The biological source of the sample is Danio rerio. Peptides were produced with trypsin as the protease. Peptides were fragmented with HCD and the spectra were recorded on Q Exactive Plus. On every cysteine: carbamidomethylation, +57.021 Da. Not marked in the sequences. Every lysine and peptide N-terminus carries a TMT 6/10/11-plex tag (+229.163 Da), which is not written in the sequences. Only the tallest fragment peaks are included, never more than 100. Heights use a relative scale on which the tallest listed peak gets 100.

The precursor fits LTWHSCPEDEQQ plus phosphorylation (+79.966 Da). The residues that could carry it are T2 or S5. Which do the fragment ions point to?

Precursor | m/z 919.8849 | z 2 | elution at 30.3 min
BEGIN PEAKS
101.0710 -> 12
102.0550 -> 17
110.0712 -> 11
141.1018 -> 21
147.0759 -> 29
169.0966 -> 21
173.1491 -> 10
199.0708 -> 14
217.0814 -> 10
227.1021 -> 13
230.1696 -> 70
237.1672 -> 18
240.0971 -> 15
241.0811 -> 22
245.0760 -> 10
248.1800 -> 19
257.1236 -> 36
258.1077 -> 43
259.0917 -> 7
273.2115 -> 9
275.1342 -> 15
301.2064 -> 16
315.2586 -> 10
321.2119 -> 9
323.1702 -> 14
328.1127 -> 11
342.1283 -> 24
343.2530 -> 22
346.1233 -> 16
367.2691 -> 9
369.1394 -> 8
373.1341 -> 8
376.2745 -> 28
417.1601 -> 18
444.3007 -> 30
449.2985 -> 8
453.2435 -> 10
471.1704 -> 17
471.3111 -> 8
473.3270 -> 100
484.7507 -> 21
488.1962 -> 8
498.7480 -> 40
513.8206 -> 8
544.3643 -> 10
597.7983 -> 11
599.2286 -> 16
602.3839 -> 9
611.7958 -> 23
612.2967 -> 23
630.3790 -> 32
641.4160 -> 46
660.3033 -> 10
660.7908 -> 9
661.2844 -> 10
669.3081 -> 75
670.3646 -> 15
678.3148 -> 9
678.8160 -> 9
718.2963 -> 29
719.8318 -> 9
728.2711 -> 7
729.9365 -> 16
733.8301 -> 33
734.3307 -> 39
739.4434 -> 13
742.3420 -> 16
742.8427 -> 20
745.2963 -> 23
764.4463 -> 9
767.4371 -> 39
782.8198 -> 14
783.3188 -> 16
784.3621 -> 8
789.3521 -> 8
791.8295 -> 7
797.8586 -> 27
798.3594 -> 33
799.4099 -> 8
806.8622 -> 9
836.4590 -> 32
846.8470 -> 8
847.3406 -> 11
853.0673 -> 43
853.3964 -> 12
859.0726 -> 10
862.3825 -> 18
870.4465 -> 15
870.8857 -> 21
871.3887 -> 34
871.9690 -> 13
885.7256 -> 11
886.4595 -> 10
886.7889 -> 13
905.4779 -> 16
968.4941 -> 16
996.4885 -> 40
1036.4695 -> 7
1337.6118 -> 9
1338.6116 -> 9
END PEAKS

b2+ at 444.3007, b3+ at 630.3790 and b4+ at 767.4371 will fit S5 but will not fit T2. Site assignment: S5 (LTWHS(ph)CPEDEQQ).

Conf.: very high
Peak annotations:
101.07	immonium Q
102.06	immonium E
110.07	immonium H
147.08	y1+
230.17	intact tag
257.12	y2-H2O+
258.11	y2-NH3+
275.13	y2+
315.26	a1+
342.13	internal PED
343.25	b1+
373.13	internal DEQ
444.30	b2+
471.17	internal PEDE
498.75	b6-H3PO4++
599.23	internal PEDEQ
602.38	a3+
611.80	b8-H3PO4++
612.30	b8-H3PO4++ isotope
630.38	b3+
669.31	b9-H3PO4++
718.30	b9++
728.27	y6-NH3+
733.83	b10-H3PO4++
734.33	b10-H3PO4++ isotope
739.44	a4+
745.30	y6+
767.44	b4+
782.82	b10++
783.32	b10++ isotope
797.86	b11-H3PO4++
798.36	b11-H3PO4++ isotope
836.46	b5-H3PO4+
846.85	b11++
870.89	precursor-H3PO4++
871.39	precursor-H3PO4++ isotope
996.49	b6-H3PO4+
1337.61	b9-H3PO4+
1338.61	b9-H3PO4+ isotope